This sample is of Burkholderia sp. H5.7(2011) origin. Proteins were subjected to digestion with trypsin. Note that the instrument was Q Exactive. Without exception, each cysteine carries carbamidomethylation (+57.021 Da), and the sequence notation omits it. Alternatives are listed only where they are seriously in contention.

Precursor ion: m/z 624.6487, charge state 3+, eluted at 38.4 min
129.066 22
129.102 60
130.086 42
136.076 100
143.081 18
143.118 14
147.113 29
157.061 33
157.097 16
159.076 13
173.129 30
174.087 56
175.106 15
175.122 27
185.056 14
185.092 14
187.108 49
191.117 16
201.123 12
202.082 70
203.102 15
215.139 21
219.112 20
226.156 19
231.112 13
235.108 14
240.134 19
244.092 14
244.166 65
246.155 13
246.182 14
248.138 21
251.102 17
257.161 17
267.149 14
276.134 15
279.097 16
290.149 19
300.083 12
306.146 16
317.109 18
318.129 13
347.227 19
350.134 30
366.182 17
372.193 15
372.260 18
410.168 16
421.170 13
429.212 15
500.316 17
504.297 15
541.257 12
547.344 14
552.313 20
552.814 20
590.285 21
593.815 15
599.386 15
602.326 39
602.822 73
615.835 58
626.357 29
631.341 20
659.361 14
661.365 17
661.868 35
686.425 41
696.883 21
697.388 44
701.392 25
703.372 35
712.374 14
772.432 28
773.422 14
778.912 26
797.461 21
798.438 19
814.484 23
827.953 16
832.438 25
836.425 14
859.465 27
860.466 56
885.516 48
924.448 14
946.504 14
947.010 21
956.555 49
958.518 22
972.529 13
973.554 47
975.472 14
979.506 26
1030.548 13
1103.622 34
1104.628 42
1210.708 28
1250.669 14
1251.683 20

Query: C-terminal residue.
It is lysine (K).

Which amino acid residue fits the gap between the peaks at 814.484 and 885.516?
The two peaks differ by 71.032; this matches alanine (A), residue mass 71.037.

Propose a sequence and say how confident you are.
NSDYAAFFAAQSVQKPK
Confidence: firm, 99%
Other candidates: none

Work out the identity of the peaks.
y1-H2O 129.102
y1-NH3 130.086
imm(Y) 136.076
y1 147.113
a2 174.087
b2-NH3 185.056
b2 202.082
y2-H2O 226.156
y2 244.166
internal AAF 290.149
b3-NH3 300.083
internal YAA 306.146
b3 317.109
internal DYA 350.134
internal AFF 366.182
y3 372.260
internal DYAA 421.170
y4 500.316
y10(2+) 552.313
y10(2+) isotope 552.814
y5 599.386
y12(2+) 661.365
y6 686.425
y13(2+) 696.883
y7 814.484
y8 885.516
y9 956.555
y10 1103.622
y10 isotope 1104.628

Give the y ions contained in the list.
y1, y2, y3, y4, y5, y6, y7, y8, y9, y10, y12 and y13.

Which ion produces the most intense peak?
m/z 136.076 = imm(Y); the immonium ion of tyrosine.

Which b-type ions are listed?
b2 and b3.

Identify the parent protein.
EvpB family type VI secretion protein (DM43_6207, A0AA88ZBJ0, Burkholderia cepacia), residues 357 to 373; number of other genes with the same peptide: 3.